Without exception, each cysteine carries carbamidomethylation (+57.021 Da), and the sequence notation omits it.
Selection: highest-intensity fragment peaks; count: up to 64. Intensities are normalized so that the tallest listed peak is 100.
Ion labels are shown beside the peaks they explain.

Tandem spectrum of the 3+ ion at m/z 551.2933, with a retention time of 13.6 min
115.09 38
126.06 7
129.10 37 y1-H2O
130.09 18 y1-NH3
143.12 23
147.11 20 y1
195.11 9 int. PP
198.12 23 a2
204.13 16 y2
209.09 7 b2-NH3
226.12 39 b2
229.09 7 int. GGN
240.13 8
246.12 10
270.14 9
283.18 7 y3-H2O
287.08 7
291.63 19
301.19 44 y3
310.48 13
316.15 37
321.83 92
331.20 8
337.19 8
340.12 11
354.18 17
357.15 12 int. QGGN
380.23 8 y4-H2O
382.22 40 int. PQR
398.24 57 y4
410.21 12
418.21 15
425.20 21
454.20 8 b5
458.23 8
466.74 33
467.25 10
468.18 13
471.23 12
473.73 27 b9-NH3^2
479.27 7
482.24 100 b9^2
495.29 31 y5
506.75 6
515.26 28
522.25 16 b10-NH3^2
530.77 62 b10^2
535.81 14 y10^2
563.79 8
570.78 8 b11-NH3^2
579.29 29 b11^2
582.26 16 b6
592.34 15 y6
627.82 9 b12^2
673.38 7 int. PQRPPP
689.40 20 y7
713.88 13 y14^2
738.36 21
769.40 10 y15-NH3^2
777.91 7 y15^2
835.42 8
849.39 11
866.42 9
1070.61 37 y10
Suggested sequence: PQGGNQPQRPPPPPGK
ID confidence: 99%
Explained intensity: 59%
Bond coverage: 11 of 15
Precursor neutral mass: 1650.858 Da

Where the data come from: Recorded for this sample: run type: standard. Fragmentation | HCD. Source: synthetic peptides.